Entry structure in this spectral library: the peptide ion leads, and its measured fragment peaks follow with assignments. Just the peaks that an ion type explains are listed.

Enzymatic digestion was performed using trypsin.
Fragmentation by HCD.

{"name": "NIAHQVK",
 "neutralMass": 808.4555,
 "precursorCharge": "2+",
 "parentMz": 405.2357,
 "moz": [110.071, 129.102, 130.086, 147.113, 181.109, 200.139, 209.103, 210.124, 211.108, 228.134, 246.182, 256.153, 266.125, 291.672, 299.171, 322.188, 337.162, 348.214, 356.229, 357.213, 365.193, 374.240, 396.722, 408.236, 419.204, 436.231, 450.246, 511.299, 565.310, 582.336, 695.420],
 "relInt": [11, 13, 8, 10, 2, 100, 22, 2, 2, 15, 2, 5, 12, 7, 2, 2, 35, 6, 11, 14, 4, 14, 2, 4, 2, 17, 2, 20, 2, 58, 4],
 "annotation": ["immonium H", "y1-H2O", "y1-NH3", "y1", "int. AH-CO", "a2", "int. AH", "b2-H2O", "b2-NH3", "b2", "y2", "y4^2", "int. HQ", "y5^2", "b3", "int. IAH", "int. AHQ", "y6^2", "y3-H2O", "y3-NH3", "int. HQV", "y3", "precursor-NH3^2", "a4", "b4-NH3", "b4", "int. IAHQ", "y4", "y5-NH3", "y5", "y6"]}
Est. probability: 99%

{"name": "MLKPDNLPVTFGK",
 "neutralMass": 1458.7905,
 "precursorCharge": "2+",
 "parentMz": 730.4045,
 "moz": [101.107, 104.053, 120.081, 129.102, 130.086, 147.113, 169.134, 173.129, 186.124, 187.108, 197.129, 201.123, 204.134, 213.087, 217.137, 242.187, 245.132, 280.166, 298.176, 327.130, 351.203, 440.215, 445.246, 452.251, 537.269, 544.291, 608.341, 630.361, 636.336, 648.372, 761.457, 812.434, 875.500, 990.526, 1069.569, 1070.562, 1087.580, 1215.674],
 "relInt": [1, 4, 6, 100, 3, 5, 3, 1, 3, 1, 2, 1, 10, 2, 21, 8, 3, 2, 2, 7, 6, 7, 1, 8, 2, 2, 7, 2, 3, 22, 2, 2, 4, 2, 1, 2, 25, 2],
 "annotation": ["immonium K", "immonium M", "immonium F", "y1-H2O", "y1-NH3", "y1", "int. PV-CO", "int. VT-CO", "y2-H2O", "y2-NH3", "int. PV", "int. VT", "y2", "int. PD", "a2", "int. LK", "b2", "int. PVT-H2O", "int. PVT", "int. PDN", "y3", "int. PDNL", "int. PVTF", "y4", "int. PDNLP", "y10^2", "y11^2", "y6-H2O", "int. PDNLPV", "y6", "y7", "b7", "y8", "y9", "y10-H2O", "y10-NH3", "y10", "y11"]}
Est. probability: 99%